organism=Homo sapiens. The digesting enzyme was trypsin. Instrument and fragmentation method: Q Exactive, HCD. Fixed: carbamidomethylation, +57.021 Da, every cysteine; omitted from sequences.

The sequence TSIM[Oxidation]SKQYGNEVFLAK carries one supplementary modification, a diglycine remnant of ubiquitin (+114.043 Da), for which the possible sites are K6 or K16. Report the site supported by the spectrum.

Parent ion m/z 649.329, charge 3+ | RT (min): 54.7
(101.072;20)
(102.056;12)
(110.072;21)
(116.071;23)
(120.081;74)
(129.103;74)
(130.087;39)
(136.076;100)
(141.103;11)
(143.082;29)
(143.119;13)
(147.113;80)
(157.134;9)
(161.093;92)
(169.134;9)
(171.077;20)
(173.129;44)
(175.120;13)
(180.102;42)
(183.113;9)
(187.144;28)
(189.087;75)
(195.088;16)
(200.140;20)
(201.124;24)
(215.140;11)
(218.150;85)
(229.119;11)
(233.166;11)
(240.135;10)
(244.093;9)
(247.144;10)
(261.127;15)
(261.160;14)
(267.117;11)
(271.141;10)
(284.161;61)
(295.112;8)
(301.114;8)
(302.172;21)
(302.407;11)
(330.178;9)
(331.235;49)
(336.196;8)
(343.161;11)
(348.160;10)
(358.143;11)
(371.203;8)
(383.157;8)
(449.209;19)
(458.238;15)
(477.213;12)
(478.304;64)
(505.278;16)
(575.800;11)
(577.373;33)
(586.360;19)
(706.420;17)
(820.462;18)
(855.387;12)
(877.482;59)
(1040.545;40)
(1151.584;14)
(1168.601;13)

Modified at K6: TSIM[Oxidation]SK[GG]QYGNEVFLAK. The assignment to K6 agrees with y1 at 147.113, y2 at 218.150 and y4 at 478.304, while the assignment to K16 does not.

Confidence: high, 99%
Assignments: 101.07 [imm(Q)], 102.06 [imm(E)], 120.08 [imm(F)], 129.10 [y1-H2O], 130.09 [y1-NH3], 136.08 [imm(Y)], 147.11 [y1], 161.09 [a2], 171.08 [b2-H2O], 189.09 [b2], 200.14 [y2-H2O], 201.12 [y2-NH3], 218.15 [y2], 229.12 [internal EV], 233.17 [internal FL-CO], 244.09 [internal NE], 247.14 [internal VF], 261.13 [internal IM[Oxidation]], 261.16 [internal FL], 284.16 [b3-H2O], 301.11 [internal GNE], 302.17 [b3], 330.18 [internal SK[GG]], 331.24 [y3], 343.16 [internal NEV], 348.16 [internal SIM[Oxidation]], 371.20 [internal K[GG]Q], 449.21 [b4], 458.24 [internal SK[GG]Q], 477.21 [internal M[Oxidation]SK[GG]], 478.30 [y4], 575.80 [y10-H2O++], 577.37 [y5], 706.42 [y6], 820.46 [y7], 877.48 [y8], 1040.55 [y9], 1151.58 [y10-NH3], 1168.60 [y10]